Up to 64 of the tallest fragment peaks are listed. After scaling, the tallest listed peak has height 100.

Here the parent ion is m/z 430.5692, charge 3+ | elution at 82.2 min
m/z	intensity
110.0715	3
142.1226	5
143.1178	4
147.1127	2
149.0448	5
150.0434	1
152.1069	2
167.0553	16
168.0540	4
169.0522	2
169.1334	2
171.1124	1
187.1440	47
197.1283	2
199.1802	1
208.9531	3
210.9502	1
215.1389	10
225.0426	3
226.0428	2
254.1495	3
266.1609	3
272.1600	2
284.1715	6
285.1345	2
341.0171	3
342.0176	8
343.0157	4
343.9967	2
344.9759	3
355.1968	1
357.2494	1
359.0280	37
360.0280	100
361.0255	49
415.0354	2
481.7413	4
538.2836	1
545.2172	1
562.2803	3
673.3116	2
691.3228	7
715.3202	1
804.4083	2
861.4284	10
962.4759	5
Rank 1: TILTGIEMFHK
How sure: secure
Molecular formula: C59H96N14O16S; Precursor error: +0.6 ppm; Bonds covered: 8 of 10; Order not fixed by the main ion series: T1-I2, M8-F9
Peak labels:
mz,ion
110.0715,Imm-H
147.1127,y1
187.1440,a2
197.1283,b2-H2O
215.1389,b2
254.1495,int LTG-H2O
266.1609,y2-H2O
272.1600,int LTG
284.1715,y2
481.7413,y8++
538.2836,y9++
545.2172,int EMFH
562.2803,y4
673.3116,y5-H2O
691.3228,y5
804.4083,y6
861.4284,y7
962.4759,y8

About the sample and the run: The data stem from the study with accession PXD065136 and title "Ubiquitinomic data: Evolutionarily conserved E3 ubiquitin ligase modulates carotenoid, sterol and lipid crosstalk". The sample was taken from Phaffia rhodozyma. The sample was digested using trypsin. Instrument used: Q Exactive HF-X. Fragmentation used: HCD.